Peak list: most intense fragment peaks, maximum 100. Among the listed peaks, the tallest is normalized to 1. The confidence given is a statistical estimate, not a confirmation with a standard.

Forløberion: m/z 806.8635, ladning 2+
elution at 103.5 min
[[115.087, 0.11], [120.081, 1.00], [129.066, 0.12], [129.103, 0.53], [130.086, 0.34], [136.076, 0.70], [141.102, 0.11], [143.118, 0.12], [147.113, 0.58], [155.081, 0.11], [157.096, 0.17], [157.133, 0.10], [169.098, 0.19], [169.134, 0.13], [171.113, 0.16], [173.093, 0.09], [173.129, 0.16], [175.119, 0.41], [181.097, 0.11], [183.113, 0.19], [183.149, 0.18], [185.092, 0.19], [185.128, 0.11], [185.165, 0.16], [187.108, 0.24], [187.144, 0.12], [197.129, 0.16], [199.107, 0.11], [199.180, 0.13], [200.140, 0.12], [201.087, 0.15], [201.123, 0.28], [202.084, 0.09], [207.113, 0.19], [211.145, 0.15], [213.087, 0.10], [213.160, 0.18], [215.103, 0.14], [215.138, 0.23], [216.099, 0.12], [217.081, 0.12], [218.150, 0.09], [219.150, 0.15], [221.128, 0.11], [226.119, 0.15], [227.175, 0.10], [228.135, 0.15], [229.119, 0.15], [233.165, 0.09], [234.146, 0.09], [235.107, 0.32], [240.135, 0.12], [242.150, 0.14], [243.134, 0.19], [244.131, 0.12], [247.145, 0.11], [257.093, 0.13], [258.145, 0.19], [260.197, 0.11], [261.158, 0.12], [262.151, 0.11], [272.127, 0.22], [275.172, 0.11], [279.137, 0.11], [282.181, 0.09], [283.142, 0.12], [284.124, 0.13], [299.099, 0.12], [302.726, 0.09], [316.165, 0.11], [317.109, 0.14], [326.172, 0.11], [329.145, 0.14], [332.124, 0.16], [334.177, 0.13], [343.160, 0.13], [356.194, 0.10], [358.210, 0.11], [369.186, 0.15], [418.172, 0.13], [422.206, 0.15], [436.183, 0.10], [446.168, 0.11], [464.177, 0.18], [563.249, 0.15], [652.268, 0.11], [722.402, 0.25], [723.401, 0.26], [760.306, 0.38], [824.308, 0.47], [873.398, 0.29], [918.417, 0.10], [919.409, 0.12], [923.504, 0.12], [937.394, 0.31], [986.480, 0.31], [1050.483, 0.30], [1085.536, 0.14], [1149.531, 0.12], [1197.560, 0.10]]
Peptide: GGDSFVLLGDDDM[Oxidation]QK
Posterior probability: 0.99
Not ruled out: nothing close
Mods: oxidation on M13
Calculated mass: 1611.7087 Da
Precursor error: +2.4 ppm
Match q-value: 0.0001
Source protein: AbLIM_anchor domain-containing protein (C30F12.5, H2KZ48)
Species: Caenorhabditis elegans
Residues whose order the peaks leave open: G1-S4, G9-D10
Interpreted peaks:
- 147.113: y(1)
- 275.172: y(2)
- 422.206: y(3)
- 652.268: y(5)
- 824.308: y(7)
- 937.394: y(8)
- 1050.483: y(9)
- 1149.531: y(10)
- 317.109: b(4)
- 464.177: b(5)
- 563.249: b(6)
- 129.103: y(1)-H2O
- 130.086: y(1)-NH3
- 258.145: y(2)-NH3
- 358.210: y(3)-CH4SO
- 760.306: y(7)-CH4SO
- 873.398: y(8)-CH4SO
- 986.480: y(9)-CH4SO
- 299.099: b(4)-H2O
- 446.168: b(5)-H2O
- 202.084: a(3)
- 436.183: a(5)
- 316.165: internal SFV-H2O
- 334.177: internal SFV
- 120.081: F immonium

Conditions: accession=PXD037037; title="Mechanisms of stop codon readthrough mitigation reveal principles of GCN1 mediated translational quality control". The study covers Caenorhabditis elegans and Homo sapiens. Cleavage enzyme: trypsin. Instrument = Q Exactive HF; fragmentation = HCD.